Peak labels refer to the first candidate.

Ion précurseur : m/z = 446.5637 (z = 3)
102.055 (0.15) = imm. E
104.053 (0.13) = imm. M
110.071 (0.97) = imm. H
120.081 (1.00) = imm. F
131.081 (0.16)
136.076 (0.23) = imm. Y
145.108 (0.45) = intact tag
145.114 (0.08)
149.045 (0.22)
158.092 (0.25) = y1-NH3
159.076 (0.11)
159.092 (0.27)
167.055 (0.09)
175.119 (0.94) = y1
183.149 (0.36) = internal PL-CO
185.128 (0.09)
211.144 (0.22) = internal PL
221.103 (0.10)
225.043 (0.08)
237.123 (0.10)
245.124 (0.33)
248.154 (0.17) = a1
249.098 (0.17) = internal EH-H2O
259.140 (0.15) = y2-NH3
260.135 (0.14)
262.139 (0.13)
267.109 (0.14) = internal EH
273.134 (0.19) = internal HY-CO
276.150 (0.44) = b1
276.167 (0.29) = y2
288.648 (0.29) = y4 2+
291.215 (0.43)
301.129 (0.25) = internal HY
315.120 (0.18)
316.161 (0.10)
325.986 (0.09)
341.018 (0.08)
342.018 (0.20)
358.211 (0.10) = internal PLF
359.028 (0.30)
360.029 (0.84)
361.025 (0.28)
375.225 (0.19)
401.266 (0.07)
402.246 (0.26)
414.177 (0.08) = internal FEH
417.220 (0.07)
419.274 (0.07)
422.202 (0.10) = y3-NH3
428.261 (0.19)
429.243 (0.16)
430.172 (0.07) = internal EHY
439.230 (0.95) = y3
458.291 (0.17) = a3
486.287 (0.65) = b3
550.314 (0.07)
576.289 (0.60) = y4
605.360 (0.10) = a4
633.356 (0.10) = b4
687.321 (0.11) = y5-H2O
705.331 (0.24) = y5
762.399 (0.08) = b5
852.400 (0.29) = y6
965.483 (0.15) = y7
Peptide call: [+144.1021]-MPLFEHYTR
Probability correct: 99%
Modified residues: an iTRAQ 4-plex tag on the N-terminus
Formula: C59[13C]3H92N15[15N]O15S
Monoisotopic mass: 1336.6720 Da
Mass error: -2.0 ppm
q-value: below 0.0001
Source protein: Cytosol aminopeptidase (Lap3, Q9CPY7)
Protein positions: 432-440

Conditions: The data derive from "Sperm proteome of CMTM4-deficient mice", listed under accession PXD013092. The origin of the sample is Mus musculus. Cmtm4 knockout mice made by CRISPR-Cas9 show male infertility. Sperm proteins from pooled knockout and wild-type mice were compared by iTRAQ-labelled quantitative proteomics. Peptides were produced with trypsin as the protease. Spectra from Q Exactive.